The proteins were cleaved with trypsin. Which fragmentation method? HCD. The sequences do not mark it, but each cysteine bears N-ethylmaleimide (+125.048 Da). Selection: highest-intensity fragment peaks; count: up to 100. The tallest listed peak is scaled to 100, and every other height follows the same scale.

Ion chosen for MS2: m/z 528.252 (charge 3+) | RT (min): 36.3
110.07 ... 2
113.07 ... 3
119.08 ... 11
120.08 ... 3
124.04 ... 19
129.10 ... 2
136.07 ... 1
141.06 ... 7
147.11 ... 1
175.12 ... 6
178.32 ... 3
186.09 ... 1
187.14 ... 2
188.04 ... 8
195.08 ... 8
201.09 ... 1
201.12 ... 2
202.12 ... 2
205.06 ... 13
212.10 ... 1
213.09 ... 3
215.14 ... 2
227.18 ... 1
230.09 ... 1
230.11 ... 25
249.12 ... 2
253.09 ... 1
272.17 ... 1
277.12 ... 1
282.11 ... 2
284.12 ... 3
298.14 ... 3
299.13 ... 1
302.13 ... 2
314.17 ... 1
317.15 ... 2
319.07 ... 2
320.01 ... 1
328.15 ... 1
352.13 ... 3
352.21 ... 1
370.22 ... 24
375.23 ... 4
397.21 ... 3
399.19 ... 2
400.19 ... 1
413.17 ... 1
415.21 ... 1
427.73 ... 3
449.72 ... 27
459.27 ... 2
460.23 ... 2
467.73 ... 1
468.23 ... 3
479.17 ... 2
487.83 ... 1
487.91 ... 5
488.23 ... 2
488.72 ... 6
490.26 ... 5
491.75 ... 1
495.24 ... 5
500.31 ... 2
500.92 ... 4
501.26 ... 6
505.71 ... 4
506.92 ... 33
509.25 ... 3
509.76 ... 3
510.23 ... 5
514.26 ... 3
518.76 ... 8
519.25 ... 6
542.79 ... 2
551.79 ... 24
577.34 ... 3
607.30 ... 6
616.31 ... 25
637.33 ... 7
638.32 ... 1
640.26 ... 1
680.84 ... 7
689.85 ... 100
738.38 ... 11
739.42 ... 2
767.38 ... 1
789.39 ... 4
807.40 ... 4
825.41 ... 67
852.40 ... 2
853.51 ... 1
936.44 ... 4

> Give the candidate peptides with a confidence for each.
GM(ox)FETFDHSAIRR
Certainty: near certain, 99%

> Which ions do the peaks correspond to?
immonium H 110.07
immonium F 120.08
b2-CH4SO 141.06
y1 175.12
b2 205.06
b3 352.13
y6^2 370.22
y7^2 427.73
y11^3 460.23
y8^2 501.26
precursor-CH4SO^3 506.92
y12^3 509.25
y9-H2O^2 542.79
y9^2 551.79
y10-H2O^2 607.30
y10^2 616.31
y11-H2O^2 680.84
y11^2 689.85
y6 739.42
Probably mixed in: TQSTFDSLR (2+), giving b2 230.11, b3 317.15, y3 375.23, y4 490.26, y5 637.33, y6 738.38, y7 825.41